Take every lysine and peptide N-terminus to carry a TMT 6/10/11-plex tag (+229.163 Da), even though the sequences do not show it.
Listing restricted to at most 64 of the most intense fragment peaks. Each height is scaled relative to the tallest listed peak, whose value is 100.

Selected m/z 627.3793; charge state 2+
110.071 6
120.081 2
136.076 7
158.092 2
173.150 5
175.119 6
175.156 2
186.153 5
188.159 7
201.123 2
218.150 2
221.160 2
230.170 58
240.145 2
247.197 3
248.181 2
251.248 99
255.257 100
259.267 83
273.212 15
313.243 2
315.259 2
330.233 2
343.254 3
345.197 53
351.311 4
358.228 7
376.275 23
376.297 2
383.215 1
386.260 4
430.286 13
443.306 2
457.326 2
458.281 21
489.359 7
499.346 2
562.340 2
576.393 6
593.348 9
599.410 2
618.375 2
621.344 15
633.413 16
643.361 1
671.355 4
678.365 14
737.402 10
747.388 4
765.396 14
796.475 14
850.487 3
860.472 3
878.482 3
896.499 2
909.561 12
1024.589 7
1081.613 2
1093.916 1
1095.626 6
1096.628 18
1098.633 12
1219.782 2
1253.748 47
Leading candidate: DLYGSLK
P(correct): 0.99
Mods: only the fixed ones | Precursor mass error: +0.6 ppm | Intensity explained: 45% | Bonds covered: 6 of 6 | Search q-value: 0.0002 | Order not shown by the fragments: none
Annotation:
376.275 y1+
489.359 y2+
576.393 y3+
633.413 y4+
796.475 y5+
909.561 y6+
345.197 b1+
458.281 b2+
621.344 b3+
678.365 b4+
765.396 b5+
878.482 b6+
747.388 b5-H2O+
860.472 b6-H2O+
430.286 a2+
593.348 a3+
737.402 a5+
850.487 a6+
618.375 precursor-H2O++
1253.748 precursor+
136.076 imm Y
230.170 tag ion

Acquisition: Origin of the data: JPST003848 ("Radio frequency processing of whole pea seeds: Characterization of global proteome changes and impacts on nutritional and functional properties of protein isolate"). The sample material stems from Lathyrus oleraceus subsp. oleraceus. Proteins were proteolysed with trypsin. Instrument = Q Exactive.